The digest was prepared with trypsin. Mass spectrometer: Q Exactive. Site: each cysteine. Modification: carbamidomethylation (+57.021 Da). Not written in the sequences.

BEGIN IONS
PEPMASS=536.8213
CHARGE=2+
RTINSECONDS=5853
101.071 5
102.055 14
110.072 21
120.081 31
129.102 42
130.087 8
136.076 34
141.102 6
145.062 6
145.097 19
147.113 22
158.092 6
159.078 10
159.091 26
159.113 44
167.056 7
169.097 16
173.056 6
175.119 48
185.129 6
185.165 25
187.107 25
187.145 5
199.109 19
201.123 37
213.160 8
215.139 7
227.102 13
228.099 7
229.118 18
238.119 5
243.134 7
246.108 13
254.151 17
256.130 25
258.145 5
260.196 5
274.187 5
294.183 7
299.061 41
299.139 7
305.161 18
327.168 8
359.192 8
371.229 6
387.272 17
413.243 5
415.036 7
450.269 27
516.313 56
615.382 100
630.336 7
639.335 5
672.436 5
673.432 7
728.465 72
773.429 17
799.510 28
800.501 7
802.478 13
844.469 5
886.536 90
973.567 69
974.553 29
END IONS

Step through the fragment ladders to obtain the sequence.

The precursor's neutral mass is 1071.628 Da, given m/z 536.8213 and charge 2+.

y ladder, read from the C-terminal end, beginning with water plus a proton (19.018):
y1 175.119: +156.101 = R
y2 274.187: +99.068 = V
y3 387.272: +113.085 = L/I
y4 516.313: +129.041 = E
y5 615.382: +99.069 = V
y6 728.465: +113.083 = L/I
y7 799.510: +71.045 = A
y8 886.536: +87.026 = S
y9 973.567: +87.031 = S
MH+ - last y ion: 99.07 = V

The matched peptide reads VSSALVEIVR and has a calculated mass of 1071.629 Da. The masses do not tell L from I, so that choice is not read from the ladders.

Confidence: 0.99
Matched peaks: 102.055 [immonium E], 158.092 [y1-NH3], 159.078 [SA internal], 159.113 [a2], 169.097 [b2-H2O], 175.119 [y1], 185.129 [AL internal], 185.165 [LV-CO internal], 187.107 [b2], 201.123 [VE-CO internal], 213.160 [LV internal], 215.139 [EI-CO internal], 228.099 [SSA-H2O internal], 229.118 [VE internal], 243.134 [EI internal], 246.108 [SSA internal], 256.130 [b3-H2O], 274.187 [y2], 327.168 [b4-H2O], 359.192 [SSAL internal], 371.229 [SALV internal], 387.272 [y3], 516.313 [y4], 615.382 [y5], 728.465 [y6], 799.510 [y7], 886.536 [y8], 973.567 [y9]